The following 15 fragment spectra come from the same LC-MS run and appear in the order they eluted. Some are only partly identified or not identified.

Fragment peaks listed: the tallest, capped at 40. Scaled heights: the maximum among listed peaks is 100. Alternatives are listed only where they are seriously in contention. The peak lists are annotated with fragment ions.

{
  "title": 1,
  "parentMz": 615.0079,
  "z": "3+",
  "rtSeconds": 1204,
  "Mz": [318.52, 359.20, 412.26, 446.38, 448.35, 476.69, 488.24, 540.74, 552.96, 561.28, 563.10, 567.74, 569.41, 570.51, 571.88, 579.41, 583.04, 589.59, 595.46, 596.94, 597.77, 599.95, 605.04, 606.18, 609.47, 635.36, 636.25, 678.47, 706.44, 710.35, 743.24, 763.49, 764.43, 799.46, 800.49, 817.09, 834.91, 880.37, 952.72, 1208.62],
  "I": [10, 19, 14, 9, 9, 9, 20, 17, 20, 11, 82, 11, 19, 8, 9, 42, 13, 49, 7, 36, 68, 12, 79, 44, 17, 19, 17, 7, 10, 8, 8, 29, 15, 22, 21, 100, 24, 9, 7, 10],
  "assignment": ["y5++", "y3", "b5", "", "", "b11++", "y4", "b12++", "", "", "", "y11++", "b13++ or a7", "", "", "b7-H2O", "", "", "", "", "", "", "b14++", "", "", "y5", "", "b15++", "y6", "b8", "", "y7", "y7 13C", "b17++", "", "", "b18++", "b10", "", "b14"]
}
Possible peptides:
#1 IGVAAQGLGLAEGAFEIAR	99%
Mass error: +1.0 ppm

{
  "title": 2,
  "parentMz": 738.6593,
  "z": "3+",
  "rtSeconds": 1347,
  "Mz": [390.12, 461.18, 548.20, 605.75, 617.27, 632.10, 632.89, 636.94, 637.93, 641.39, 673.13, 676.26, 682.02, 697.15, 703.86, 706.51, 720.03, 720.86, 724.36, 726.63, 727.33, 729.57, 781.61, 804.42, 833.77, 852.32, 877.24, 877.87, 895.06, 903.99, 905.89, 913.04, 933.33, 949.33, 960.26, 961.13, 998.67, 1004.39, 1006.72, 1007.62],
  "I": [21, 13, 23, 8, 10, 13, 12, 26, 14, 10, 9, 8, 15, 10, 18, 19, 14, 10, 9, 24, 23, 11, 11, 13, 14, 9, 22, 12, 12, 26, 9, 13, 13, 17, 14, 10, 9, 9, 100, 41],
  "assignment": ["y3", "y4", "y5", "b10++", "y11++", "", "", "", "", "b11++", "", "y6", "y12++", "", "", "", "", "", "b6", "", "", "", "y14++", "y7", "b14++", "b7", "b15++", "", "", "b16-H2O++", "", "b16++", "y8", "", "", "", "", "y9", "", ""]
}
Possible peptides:
#1 MYEQTAQEQTAEQQSADQK	99%
Mass error: +0.8 ppm; Protein match: Chaperone protein DnaK (dnaK, A0AAC9QTZ0); Location: 575-593; Species: Eubacterium limosum

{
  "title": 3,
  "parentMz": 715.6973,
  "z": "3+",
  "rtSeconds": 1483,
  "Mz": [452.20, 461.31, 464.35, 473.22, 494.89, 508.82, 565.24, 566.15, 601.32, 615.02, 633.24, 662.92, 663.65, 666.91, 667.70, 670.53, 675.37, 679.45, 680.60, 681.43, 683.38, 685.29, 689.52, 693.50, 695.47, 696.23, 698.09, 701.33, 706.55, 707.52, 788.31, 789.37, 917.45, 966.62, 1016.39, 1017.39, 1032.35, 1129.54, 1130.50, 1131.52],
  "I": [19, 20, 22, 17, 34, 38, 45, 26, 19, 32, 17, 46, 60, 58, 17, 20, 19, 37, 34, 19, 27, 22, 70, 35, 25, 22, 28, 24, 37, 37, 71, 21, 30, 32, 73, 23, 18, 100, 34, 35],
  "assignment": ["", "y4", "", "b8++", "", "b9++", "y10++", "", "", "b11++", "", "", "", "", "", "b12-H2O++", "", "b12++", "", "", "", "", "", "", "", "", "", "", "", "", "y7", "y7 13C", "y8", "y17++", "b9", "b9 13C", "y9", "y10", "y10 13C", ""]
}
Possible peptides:
#1 GRPYTEKIAPDEPMVTGQR	90%
Mass error: +0.8 ppm

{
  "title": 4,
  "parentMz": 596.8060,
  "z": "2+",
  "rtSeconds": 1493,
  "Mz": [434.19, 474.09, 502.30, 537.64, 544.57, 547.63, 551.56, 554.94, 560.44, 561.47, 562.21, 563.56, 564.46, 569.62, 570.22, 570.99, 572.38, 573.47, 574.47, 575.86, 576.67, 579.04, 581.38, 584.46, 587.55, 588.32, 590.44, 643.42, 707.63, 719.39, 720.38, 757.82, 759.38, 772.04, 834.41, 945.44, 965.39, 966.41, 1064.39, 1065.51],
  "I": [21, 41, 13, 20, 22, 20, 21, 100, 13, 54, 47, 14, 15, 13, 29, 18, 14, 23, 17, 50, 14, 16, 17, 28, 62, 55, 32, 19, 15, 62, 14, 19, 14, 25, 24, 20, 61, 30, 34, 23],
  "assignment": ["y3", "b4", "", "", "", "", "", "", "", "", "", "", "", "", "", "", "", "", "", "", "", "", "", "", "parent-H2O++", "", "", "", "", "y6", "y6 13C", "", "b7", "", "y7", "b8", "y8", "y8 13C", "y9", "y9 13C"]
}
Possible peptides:
#1 KVMDGVEWTK	99%
Mass error: +1.4 ppm; Protein match: D-3-phosphoglycerate dehydrogenase (B2M23_00270, A0AAC9W1P4); Location: 101-110; Species: Eubacterium limosum

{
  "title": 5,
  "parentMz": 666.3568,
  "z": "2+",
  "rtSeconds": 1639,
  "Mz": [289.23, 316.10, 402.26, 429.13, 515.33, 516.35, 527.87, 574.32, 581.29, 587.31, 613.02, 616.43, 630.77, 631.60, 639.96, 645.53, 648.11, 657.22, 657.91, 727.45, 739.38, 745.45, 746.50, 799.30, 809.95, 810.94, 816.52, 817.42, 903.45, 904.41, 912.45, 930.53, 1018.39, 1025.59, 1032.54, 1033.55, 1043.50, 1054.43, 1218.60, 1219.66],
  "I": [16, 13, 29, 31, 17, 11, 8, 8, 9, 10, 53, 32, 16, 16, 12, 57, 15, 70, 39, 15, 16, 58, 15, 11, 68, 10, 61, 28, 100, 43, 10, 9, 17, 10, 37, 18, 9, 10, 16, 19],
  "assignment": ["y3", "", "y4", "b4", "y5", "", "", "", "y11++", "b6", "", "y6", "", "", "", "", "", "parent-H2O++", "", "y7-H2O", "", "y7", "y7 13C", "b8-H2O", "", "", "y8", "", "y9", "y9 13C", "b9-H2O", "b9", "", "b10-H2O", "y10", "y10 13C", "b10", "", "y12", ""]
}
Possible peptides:
#1 IGEESAETIIAAK	99%
Mass error: +0.8 ppm

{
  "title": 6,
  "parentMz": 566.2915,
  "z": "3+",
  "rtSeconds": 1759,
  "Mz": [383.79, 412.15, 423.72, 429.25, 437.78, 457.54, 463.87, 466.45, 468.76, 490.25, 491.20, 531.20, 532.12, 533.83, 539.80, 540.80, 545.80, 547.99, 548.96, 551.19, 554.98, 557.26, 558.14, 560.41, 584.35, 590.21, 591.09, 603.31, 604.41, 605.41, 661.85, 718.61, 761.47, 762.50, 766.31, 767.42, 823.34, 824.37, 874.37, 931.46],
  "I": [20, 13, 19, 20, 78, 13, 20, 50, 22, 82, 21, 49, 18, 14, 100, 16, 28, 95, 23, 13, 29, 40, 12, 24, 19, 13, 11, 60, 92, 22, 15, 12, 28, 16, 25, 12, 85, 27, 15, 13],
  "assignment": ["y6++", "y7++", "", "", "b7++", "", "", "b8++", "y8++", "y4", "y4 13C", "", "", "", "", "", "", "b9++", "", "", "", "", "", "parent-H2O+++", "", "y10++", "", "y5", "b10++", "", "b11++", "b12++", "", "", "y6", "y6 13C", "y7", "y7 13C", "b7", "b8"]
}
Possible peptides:
#1 M(ox)KIENELGYIDISR	99%
Mass error: +1.5 ppm; Protein match: Alkaline-shock protein (B2M23_10070, A0AAC9W3B1); Location: 1-14; Species: Eubacterium limosum

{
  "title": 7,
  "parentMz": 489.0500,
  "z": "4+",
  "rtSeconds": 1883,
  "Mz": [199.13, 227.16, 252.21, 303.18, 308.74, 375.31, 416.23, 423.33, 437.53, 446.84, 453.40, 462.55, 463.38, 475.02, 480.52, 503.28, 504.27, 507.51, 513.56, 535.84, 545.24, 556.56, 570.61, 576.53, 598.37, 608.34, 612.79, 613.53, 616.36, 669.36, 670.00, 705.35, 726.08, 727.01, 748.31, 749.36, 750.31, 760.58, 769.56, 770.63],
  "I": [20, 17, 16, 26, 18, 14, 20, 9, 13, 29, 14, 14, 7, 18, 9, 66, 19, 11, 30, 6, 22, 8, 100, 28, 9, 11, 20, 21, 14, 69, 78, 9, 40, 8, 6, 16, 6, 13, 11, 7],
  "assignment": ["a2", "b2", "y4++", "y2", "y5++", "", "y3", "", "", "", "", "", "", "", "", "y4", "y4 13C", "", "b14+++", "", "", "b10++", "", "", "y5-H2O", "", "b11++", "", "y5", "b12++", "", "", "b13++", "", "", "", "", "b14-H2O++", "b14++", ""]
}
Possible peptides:
#1 LIALKEDKEALLLSLQR	90%
Mass error: +2.0 ppm

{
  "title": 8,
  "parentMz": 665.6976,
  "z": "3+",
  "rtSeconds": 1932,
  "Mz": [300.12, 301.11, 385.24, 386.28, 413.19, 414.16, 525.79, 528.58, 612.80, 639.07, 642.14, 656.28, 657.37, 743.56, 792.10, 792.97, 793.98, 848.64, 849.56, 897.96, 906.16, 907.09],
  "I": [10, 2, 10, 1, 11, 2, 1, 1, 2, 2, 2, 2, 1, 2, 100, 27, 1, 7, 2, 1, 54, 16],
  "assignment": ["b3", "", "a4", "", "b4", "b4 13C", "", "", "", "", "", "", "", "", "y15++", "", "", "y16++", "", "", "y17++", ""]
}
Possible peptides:
#1 ALDIPVELGGGIRDEEIAK	60%

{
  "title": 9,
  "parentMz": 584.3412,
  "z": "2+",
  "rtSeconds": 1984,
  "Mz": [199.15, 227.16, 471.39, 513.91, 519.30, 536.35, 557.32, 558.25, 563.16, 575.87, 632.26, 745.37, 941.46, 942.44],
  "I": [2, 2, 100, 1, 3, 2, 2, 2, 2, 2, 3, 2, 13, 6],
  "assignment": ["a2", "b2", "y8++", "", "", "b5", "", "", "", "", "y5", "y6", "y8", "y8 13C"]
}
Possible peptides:
#1 LLPVLDNLDR	90%
Mass error: +1.6 ppm; Protein match: Protein GrpE (grpE, A0A6N3B3G3); Location: 93-102; Species: Eubacterium limosum

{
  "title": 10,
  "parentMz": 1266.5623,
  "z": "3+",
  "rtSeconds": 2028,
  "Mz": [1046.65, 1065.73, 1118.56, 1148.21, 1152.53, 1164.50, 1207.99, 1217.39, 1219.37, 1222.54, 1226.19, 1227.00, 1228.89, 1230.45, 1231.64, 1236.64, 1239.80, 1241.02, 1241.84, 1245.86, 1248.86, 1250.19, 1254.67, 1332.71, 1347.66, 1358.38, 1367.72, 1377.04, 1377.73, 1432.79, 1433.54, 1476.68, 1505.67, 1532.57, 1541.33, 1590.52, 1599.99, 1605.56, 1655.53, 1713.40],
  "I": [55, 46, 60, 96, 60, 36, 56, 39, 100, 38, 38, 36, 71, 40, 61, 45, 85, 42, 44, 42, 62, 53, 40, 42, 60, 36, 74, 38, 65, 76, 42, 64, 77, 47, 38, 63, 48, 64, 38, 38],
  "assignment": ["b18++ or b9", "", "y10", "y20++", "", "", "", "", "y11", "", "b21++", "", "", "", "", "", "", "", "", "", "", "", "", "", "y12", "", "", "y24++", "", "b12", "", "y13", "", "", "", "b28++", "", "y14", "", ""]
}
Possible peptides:
#1 MEQNVDETVKEEATEEQTTEEQTAEEAVEDVEK	90%
Mass error: +4.5 ppm; Protein match: Protein GrpE (grpE, A0AAC9QU23); Location: 7-39; Species: Eubacterium limosum

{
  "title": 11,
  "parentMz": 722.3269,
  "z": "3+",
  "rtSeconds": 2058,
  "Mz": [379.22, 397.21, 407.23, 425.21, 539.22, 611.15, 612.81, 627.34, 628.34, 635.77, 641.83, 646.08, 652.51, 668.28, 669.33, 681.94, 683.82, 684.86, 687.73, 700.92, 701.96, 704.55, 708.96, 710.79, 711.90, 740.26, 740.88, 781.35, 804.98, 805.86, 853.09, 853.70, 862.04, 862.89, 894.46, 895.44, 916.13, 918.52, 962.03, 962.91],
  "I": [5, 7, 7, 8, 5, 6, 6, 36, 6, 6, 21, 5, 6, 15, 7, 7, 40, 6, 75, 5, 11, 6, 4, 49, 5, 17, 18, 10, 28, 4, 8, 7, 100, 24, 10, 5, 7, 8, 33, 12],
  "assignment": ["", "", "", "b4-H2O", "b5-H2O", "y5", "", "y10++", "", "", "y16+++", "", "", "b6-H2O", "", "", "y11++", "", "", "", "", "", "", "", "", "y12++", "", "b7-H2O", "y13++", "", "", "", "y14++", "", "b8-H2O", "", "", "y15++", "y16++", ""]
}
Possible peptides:
#1 ELSINELINHEFDC(cam)SC(cam)GK	90%
Mass error: +1.1 ppm

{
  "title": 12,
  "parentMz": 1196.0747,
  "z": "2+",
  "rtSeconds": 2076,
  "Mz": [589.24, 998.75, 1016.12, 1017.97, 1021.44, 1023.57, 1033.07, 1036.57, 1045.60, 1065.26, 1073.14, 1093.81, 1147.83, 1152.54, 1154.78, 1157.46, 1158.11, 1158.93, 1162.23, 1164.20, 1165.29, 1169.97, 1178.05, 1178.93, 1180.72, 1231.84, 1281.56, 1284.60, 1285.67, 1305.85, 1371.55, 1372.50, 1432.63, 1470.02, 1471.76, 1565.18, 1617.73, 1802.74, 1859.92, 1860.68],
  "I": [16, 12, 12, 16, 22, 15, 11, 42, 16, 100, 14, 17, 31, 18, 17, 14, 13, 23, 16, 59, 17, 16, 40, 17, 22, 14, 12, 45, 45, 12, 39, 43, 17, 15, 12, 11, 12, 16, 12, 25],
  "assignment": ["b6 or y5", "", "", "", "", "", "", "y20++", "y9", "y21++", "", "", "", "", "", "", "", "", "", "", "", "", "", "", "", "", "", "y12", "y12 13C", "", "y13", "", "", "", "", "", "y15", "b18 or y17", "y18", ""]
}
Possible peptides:
#1 VYGPDGGQM(ox)VSPAADELVAEIEK	90%
Mass error: +1.5 ppm

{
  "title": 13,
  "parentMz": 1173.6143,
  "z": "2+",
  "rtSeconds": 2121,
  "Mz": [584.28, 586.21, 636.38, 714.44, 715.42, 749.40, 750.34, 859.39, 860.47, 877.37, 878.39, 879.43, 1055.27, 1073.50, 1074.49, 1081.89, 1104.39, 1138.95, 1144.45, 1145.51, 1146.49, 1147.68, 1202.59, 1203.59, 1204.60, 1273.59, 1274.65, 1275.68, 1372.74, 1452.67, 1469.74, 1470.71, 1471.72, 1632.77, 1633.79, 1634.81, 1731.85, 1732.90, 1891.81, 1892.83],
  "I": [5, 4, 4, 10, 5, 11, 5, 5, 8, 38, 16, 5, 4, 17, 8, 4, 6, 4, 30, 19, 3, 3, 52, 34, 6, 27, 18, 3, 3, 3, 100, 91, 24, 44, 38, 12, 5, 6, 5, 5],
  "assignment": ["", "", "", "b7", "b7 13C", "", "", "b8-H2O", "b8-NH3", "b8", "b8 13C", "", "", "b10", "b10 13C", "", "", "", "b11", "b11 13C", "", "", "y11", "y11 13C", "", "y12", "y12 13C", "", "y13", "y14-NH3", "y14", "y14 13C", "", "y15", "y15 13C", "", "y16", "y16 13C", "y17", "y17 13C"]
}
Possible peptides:
#1 ALQAAC(cam)VYPVAPGIEVFTNTPK	90%
Mass error: +2.2 ppm; Protein match: Ferredoxin (B2M23_11935, A0AAC9QUW4); Location: 61-82; Species: Eubacterium limosum

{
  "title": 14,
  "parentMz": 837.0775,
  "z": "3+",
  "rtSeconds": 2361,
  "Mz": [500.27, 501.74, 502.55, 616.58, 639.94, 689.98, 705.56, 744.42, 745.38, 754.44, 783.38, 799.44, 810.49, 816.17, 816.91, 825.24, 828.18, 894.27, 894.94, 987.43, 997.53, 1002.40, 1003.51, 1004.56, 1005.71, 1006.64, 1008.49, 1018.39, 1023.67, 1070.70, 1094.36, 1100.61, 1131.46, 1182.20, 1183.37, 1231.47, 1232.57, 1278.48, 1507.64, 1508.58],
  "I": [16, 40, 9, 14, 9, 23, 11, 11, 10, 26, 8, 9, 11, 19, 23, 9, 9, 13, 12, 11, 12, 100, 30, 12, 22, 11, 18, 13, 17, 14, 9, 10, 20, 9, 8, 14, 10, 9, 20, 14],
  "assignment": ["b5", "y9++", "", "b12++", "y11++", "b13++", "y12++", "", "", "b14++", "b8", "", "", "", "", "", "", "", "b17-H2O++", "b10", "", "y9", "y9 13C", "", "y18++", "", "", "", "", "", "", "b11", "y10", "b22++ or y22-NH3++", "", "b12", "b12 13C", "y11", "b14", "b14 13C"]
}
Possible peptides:
#1 EAGIEPSVGFIMFEPDSTINDLK	90%
Mass error: +0.5 ppm

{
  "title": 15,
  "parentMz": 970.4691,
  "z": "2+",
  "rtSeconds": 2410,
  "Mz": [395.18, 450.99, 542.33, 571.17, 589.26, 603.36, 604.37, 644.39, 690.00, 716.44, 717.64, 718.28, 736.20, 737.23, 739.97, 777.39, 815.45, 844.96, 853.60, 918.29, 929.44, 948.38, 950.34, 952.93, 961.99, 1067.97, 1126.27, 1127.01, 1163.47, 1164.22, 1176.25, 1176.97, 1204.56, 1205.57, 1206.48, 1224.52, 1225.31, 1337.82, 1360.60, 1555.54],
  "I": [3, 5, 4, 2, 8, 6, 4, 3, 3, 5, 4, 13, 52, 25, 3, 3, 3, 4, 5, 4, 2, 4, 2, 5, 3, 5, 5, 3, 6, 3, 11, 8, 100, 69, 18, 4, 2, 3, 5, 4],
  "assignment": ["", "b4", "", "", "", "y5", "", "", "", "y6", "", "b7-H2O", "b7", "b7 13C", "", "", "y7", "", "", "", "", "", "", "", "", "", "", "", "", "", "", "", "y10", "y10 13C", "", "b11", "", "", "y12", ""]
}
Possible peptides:
#1 DYGDEGVPEYVISELVR	90%
Mass error: +1.3 ppm

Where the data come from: Sample source (organism): Eubacterium limosum. Cells lysed (RIPA, urea/thiourea), TCA precipitated, reduced, alkylated, trypsin digested; online 2D LC (high-pH C18 in 8 fractions, then low-pH C18) on Orbitrap Fusion, data-dependent MS/MS. Sample conditions: strain: ATCC 8486; genome: CP019962.1; material: cells; treatment: gamma-butyrobetaine as growth substrate; dose: 50 mM; medium: defined anaerobic low salt medium. The digestion used trypsin. Spectrometer: Orbitrap Fusion. The fragment scans are low resolution (about ±0.5 m/z).